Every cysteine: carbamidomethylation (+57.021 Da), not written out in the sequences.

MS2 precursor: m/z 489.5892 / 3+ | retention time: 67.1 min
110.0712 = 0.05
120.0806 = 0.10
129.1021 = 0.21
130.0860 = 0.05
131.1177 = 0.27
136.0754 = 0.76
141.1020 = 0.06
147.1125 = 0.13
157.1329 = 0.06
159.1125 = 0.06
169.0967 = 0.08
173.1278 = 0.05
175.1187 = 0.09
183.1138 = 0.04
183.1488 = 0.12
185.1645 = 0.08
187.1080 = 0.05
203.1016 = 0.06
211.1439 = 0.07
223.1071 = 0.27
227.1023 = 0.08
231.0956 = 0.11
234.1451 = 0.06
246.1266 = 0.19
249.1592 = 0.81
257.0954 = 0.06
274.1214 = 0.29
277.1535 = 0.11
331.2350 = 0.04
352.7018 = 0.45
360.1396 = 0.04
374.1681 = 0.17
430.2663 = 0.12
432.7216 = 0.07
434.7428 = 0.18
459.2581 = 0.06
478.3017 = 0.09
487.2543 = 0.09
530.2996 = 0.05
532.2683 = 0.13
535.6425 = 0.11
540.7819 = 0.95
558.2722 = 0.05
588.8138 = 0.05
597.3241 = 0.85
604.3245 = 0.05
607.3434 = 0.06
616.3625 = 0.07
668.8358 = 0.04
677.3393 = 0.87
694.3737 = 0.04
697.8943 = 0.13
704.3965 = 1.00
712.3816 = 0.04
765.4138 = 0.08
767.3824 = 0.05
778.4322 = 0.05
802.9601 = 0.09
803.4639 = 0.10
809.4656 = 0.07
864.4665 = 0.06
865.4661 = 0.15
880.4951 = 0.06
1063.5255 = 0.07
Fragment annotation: 540.7819 [y8++], 677.3393 [y10++], 597.3241 [y9++], 136.0754 [imm(Y)], 274.1214 [b2], 246.1266 [a2], 434.7428 [y6++], 532.2683 [y8-NH3++], 183.1488 [IP-CO internal], 120.0806 [imm(F)], 175.1187 [y1], 211.1439 [IP internal], 1063.5255 [y8-NH3], 588.8138 [y9-NH3++], 712.3816 [y5]
Best candidate: LCIPDRVYQFR, confident, 99%
Formula: C66H103N19O17S; Error: -2.9 ppm; Backbone bonds with an ion: 6 of 10; Neutral mass: 1465.746 Da

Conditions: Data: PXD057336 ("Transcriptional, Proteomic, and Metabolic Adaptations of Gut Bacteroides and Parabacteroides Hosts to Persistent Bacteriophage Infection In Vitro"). The peptides come from proteins digested with trypsin. The fragmentation method was HCD, and the measurements were made on Orbitrap Exploris 480.